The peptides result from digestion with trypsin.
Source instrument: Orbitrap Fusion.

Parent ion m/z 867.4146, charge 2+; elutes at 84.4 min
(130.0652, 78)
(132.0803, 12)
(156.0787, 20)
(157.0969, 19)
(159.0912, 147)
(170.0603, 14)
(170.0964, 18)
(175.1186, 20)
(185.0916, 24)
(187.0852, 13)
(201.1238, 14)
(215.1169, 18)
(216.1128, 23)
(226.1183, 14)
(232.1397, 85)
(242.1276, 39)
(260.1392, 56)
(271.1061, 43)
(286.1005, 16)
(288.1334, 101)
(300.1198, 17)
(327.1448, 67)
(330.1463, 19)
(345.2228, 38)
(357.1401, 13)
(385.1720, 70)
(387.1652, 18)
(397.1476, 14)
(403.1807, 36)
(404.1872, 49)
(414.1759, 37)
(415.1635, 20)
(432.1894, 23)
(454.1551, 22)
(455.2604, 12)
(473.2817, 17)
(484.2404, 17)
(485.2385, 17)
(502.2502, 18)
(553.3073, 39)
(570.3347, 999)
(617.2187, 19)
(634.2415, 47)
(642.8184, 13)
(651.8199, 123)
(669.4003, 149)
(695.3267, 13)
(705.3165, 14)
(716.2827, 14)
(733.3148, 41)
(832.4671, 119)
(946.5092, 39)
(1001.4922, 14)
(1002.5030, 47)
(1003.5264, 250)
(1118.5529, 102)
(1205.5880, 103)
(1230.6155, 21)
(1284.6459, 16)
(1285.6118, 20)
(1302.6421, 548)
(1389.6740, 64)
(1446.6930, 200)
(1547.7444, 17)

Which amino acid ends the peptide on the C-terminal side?
R (arginine).

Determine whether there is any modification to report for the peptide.
None to report.

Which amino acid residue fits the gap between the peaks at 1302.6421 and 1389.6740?
The spacing of 87.0319 matches serine (S), whose residue mass is 87.0320.

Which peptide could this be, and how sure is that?
WTGSPSDGNYVPQLGR
Confidence: 0.99
Alternatives: none

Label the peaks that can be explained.
* 157.0969 = internal SP-CO
* 159.0912 = Imm-W
* 175.1186 = y1+
* 185.0916 = internal SP
* 226.1183 = internal PQ
* 232.1397 = y2+
* 260.1392 = a2+
* 288.1334 = b2+
* 300.1198 = internal PSD
* 327.1448 = b3-H2O+
* 345.2228 = y3+
* 357.1401 = internal PSDG
* 414.1759 = b4-H2O+
* 432.1894 = b4+
* 473.2817 = y4+
* 553.3073 = y5-NH3+
* 570.3347 = y5+
* 634.2415 = internal PSDGNY
* 642.8184 = y12-H2O++
* 651.8199 = y12++
* 669.4003 = y6+
* 832.4671 = y7+
* 946.5092 = y8+
* 1003.5264 = y9+
* 1118.5529 = y10+
* 1205.5880 = y11+
* 1285.6118 = y12-NH3+
* 1302.6421 = y12+
* 1389.6740 = y13+
* 1446.6930 = y14+
* 1547.7444 = y15+

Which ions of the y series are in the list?
y1, y2, y3, y4, y5, y6, y7, y8, y9, y10, y11, y12, y13, y14 and y15.

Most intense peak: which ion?
m/z 570.3347 is identified as y5+, representing the last 5 residues (PQLGR), charge 1+.